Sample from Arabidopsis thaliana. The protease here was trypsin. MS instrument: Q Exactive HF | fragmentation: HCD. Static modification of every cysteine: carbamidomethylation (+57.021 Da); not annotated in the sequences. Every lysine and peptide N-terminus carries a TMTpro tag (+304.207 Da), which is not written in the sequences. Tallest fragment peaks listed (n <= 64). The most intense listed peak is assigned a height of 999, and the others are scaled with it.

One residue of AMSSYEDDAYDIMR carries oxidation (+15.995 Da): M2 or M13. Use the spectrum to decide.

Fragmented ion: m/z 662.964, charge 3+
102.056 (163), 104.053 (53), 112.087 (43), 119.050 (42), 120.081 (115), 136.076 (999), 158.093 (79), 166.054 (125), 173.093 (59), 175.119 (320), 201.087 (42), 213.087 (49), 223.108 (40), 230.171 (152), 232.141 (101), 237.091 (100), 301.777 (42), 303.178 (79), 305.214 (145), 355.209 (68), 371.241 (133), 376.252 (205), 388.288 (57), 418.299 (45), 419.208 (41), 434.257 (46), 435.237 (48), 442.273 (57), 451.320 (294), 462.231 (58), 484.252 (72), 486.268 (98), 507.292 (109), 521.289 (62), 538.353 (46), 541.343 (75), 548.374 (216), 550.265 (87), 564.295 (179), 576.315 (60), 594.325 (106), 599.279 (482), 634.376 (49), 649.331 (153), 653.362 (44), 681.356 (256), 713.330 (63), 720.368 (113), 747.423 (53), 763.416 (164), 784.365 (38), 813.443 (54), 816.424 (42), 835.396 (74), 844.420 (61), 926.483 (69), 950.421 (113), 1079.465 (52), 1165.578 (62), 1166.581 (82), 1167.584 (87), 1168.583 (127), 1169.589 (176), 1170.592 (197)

On the basis of b2 at 507.292, b3 at 594.325 and b4 at 681.356, the site that fits is M13, not M2. M13 bears the modification, and the peptide is AMSSYEDDAYDIM(+15.99)R.

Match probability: 0.99
Peaks accounted for: {"immonium E": 102.056, "immonium M": 104.053, "immonium R-NH3": 112.087, "immonium Y": 136.076, "y1-NH3": 158.093, "y1": 175.119, "whole tag": 305.214, "y3-CH4SO": 371.241, "b1": 376.252, "y3": 435.237, "y4-CH4SO": 486.268, "b2": 507.292, "y4": 550.265, "b3-H2O": 576.315, "b3": 594.325, "y5-CH4SO": 649.331, "a4": 653.362, "b4": 681.356, "y5": 713.330, "y6-CH4SO": 720.368, "y6": 784.365, "a5": 816.424, "y7-CH4SO": 835.396, "b5": 844.420, "y8-CH4SO": 950.421, "y9-CH4SO": 1079.465}